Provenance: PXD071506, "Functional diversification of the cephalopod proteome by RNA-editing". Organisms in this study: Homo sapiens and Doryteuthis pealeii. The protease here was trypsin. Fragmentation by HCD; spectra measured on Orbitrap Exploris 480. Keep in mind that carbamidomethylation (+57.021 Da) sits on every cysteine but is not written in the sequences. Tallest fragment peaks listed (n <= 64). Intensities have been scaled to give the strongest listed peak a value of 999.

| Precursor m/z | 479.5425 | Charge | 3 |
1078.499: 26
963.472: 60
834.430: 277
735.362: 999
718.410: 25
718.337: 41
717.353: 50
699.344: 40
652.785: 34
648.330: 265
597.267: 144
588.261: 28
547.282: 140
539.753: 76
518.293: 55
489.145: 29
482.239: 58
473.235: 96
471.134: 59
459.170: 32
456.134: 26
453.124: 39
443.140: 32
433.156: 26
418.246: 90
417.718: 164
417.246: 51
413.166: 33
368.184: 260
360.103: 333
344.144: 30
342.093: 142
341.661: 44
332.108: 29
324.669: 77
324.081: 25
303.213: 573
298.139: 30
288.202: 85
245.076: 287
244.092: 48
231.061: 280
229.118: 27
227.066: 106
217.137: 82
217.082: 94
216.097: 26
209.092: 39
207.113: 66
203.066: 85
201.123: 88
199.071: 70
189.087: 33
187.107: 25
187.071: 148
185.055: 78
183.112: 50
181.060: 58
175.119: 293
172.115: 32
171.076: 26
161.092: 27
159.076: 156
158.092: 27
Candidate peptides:
  GGEDDEVSTEDKR (very high)
Elemental formula: C55H89N17O28 | Precursor mass error: -0.4 ppm | Share of listed intensity explained: 84% | Bonds covered: 9 of 12 | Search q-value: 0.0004 | Protein match: FMRFamide-related neuropeptides (FMRFa, B6E465) | Residues: 302-314
Peak assignments:
y1+	175.119
y2+	303.213
y4+	547.282
y5+	648.330
y5++	324.669
y6+	735.362
y6++	368.184
y7+	834.430
y7++	417.718
y8+	963.472
y8++	482.239
y9+	1078.499
y9++	539.753
y10++	597.267
b3+	244.092
y1-NH3+	158.092
y6-H2O+	717.353
y6-NH3+	718.337
y8-H2O++	473.235
y10-H2O++	588.261
y11-H2O++	652.785
b5-H2O+	456.134
a3+	216.097
GE-CO internal	159.076
ST-CO internal	161.092
ST-H2O internal	171.076
GE internal	187.071
VS internal	187.107
ST internal	189.087
EV-CO internal	201.123
DD-CO internal	203.066
ED-CO internal	217.082
ED-H2O internal	227.066
EV internal	229.118
DD internal	231.061
ED internal	245.076
EDD-H2O internal	342.093
DEV internal	344.144
EDD internal	360.103
STED internal	433.156
DDEV internal	459.170
EDDE internal	489.145